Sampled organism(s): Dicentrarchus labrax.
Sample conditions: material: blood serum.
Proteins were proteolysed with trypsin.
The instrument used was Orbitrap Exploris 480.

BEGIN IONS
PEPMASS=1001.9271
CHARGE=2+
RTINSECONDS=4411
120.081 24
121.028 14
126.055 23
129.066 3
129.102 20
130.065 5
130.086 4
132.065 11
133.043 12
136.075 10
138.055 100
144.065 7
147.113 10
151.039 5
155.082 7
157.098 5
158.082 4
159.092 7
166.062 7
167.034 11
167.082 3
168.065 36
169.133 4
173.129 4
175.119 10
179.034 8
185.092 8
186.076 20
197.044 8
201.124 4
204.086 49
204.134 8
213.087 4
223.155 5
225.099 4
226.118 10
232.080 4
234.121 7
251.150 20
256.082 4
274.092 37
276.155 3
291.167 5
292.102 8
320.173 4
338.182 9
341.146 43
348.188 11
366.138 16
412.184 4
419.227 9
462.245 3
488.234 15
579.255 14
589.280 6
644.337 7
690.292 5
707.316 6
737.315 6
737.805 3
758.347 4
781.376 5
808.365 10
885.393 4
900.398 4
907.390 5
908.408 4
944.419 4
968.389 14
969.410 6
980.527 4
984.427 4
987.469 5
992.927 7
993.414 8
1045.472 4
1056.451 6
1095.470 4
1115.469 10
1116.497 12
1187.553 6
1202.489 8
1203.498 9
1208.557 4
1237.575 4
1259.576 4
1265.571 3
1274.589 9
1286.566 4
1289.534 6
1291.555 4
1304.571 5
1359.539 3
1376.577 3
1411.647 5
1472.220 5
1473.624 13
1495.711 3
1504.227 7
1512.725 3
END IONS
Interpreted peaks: 133.043: immonium C(cam) | 175.119: y(1) | 1274.589: y(10) | 993.414: precursor-NH3²⁺ | 992.927: precursor-H2O²⁺ | 644.337: y(4) | 159.092: immonium W | 1187.553: y(9) | 1411.647: y(11) | 987.469: y(7) | 944.419: y(16)²⁺ | 900.398: y(15)-NH3²⁺ | 1512.725: y(12) | 1359.539: b(13)
Call: DAGSC(+57.02)THSAEQTNPWWR, toss-up, 55% / other, toss-up, 45%